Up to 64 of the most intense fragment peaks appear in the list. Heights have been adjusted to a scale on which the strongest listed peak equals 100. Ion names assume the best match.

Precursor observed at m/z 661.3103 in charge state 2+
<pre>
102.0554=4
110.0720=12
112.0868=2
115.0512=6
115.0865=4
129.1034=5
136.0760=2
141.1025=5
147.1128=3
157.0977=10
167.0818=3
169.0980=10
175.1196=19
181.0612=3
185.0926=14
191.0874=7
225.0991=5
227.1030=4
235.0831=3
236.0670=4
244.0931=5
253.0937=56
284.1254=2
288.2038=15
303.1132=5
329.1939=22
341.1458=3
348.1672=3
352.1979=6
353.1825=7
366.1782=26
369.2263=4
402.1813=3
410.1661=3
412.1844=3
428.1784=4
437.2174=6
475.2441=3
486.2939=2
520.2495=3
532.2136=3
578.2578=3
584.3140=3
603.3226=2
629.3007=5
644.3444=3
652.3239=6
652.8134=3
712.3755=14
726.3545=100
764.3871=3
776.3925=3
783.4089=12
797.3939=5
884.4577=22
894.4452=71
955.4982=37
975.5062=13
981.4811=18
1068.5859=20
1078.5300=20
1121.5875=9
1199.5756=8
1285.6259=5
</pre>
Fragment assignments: 175.1196 -> y1, 329.1939 -> y3, 629.3007 -> y7, 726.3545 -> y8, 797.3939 -> y9, 894.4452 -> y10, 981.4811 -> y11, 1078.5300 -> y12, 115.0512 -> b2, 244.0931 -> b3, 341.1458 -> b4, 428.1784 -> b5, 410.1661 -> b5-H2O, 578.2578 -> b7-H2O, 141.1025 -> internal PA-CO, 157.0977 -> internal PS-CO, 167.0818 -> internal PS-H2O, 169.0980 -> internal PA, 185.0926 -> internal PS, 227.1030 -> internal EP, 284.1254 -> internal GEP, 353.1825 -> internal PSPA, 102.0554 -> imm(E), 112.0868 -> imm(R-NH3)
Possible sequences: {"GGEPSPAPGGADGPR": "very high"}
Molecular formula: C54H84N18O21 | Monoisotopic mass: 1320.6058 Da | Error: +0.2 ppm | Backbone bonds with an ion: 9 of 14 | From protein: Molybdopterin molybdenumtransferase (moeA, A0ABY3Z297) | Location: 165-179 | Residues the ladder does not order: G9-D12, G13-P14

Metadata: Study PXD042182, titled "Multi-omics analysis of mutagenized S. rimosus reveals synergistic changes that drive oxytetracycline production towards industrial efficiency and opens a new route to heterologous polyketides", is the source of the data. The material is from Streptomyces rimosus subsp. rimosus. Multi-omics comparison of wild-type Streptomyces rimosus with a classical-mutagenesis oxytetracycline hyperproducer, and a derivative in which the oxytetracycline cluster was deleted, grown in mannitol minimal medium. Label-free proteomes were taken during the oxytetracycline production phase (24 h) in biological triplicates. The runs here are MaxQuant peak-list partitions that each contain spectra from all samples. The sample: material: cells. Digest: trypsin. The mass spectrometer used for acquisition was Q Exactive HF. Fragment m/z values are singly charged equivalents where a charge could be assigned, and as recorded otherwise.